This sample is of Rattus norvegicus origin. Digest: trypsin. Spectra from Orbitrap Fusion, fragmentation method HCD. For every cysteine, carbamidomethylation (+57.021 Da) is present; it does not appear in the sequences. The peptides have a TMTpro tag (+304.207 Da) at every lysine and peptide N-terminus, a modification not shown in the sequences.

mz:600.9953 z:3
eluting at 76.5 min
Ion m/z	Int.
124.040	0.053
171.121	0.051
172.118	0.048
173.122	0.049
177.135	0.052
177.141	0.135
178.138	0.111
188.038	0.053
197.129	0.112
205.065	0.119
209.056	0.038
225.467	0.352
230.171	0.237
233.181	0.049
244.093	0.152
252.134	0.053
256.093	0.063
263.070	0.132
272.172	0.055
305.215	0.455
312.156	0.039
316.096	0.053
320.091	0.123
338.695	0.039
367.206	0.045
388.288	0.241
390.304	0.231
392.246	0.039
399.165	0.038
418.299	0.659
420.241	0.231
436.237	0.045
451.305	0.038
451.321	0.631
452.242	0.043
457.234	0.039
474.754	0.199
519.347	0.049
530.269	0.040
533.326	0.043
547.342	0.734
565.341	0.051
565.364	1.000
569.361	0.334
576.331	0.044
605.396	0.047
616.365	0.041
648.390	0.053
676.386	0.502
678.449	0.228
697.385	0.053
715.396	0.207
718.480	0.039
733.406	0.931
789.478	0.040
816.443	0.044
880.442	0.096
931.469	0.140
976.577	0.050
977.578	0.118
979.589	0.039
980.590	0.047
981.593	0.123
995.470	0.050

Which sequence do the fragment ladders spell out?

The precursor at m/z 600.9953, charge 3+, has a neutral mass of 1799.964 Da.

Reading from the C-terminal end, the y series starts at water plus a proton (19.018):
y1 451.321: +432.303 = K(+304.21)
y2 565.364: +114.043 = N
y3 678.449: +113.085 = L/I
Subtracting the last y ion from MH+: 1122.52 = residues not identified by this step

b ladder, starting at 1.007 for a proton, read from the N-terminus:
b1 418.299: +417.292 = L/I with the terminal +304.21
b2 547.342: +129.043 = E
b3 676.386: +129.044 = E
b4 733.406: +57.020 = G
b5 880.442: +147.036 = M(+15.99)
b6 995.470: +115.028 = D

The complement of y 678.449 lies 128.06 from b 995.470: Q

IEEGM(ox)DQINK, calculated mass 1799.958 Da, is the peptide that was matched. Note that the steps do not separate L from I.

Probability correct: 99%
Explained peaks: 451.321 is y1 | 565.364 is y2 | 678.449 is y3 | 418.299 is b1 | 547.342 is b2 | 676.386 is b3 | 733.406 is b4 | 880.442 is b5 | 995.470 is b6 | 789.478 is y4-NH3 | 715.396 is b4-H2O | 816.443 is b5-CH4SO | 931.469 is b6-CH4SO | 390.304 is a1 | 519.347 is a2 | 648.390 is a3 | 205.065 is int GM(ox) | 244.093 is int DQ | 263.070 is int M(ox)D | 320.091 is int GM(ox)D | 305.215 is intact tag